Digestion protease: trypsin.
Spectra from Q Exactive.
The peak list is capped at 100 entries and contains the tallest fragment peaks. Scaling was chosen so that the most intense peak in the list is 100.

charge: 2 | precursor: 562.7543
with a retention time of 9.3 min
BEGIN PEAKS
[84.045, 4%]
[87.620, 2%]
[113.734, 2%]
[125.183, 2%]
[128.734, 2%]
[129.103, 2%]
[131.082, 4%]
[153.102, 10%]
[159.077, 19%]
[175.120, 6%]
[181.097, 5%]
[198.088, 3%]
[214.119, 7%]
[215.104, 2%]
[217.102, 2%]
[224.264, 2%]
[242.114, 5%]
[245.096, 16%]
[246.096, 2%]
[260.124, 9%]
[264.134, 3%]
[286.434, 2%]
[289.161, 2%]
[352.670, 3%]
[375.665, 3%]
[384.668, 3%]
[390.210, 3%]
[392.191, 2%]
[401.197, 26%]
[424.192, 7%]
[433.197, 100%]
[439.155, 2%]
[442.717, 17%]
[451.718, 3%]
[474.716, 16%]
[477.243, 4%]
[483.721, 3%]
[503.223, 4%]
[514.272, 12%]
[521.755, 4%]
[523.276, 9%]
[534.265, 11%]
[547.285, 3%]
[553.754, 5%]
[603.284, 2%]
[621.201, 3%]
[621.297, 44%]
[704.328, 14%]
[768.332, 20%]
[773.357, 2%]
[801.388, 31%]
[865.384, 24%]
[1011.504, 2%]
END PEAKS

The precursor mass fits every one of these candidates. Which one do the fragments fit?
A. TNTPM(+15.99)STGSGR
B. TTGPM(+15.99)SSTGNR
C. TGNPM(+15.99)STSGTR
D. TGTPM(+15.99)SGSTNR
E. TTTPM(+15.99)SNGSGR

Choice D (TGTPM(+15.99)SGSTNR). Matches (b and y ions) = 2 for A, 9 for B, 3 for C, 13 for D and 2 for E.

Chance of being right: 0.99
Annotation: 131.082 a2, 159.077 b2, 175.120 y1, 217.102 internal PM(+15.99)-CO, 242.114 b3-H2O, 245.096 internal PM(+15.99), 260.124 b3, 289.161 y2, 352.670 y7-CH4SO++, 375.665 y7-H2O++, 384.668 y7++, 390.210 y3, 401.197 y8-CH4SO++, 424.192 y8-H2O++, 433.197 y8++, 451.718 y9-CH4SO++, 474.716 y9-H2O++, 477.243 y4, 483.721 y9++, 503.223 y10-H2O++, 534.265 y5, 553.754 p-H2O++, 603.284 y6-H2O, 621.297 y6, 768.332 y7, 801.388 y8-CH4SO, 865.384 y8